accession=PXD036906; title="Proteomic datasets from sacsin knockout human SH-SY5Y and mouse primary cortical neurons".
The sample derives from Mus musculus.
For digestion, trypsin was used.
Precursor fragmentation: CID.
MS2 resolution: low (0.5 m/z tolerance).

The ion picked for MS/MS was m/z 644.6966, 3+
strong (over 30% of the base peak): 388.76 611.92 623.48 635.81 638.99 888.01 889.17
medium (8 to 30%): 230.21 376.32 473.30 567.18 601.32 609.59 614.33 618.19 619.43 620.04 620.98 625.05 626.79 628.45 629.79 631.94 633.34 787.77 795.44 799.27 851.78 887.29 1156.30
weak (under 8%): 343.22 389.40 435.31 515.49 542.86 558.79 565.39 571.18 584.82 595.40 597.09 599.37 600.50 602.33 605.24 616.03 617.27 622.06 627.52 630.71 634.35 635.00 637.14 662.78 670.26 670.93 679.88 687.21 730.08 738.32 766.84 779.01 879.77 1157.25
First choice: [TMT6plex]-INNVEQNDMLRK[TMT6plex]
Assignment confidence: 99%
Elemental formula: C76[13C]8H144N22[15N]2O25S
Mass error: +0.8 ppm
Backbone bonds with an ion: 7 of 11
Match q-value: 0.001
Source protein: Sodium/hydrogen exchanger 7 (Slc9a7, Q8BLV3)
Position in protein: 164-175
Species: Mus musculus
Neutral mass: 1931.068 Da
Peak identities: 343.22 = b1+; 376.32 = y1+; 388.76 = y4++; 567.18 = y7++; 571.18 = b3+; 631.94 = y8++; 638.99 = prec-H2O+++; 670.26 = b4+; 738.32 = y10++; 779.01 = b11++; 795.44 = y11++; 799.27 = b5+; 1156.30 = b8+; 1157.25 = b8+ 13C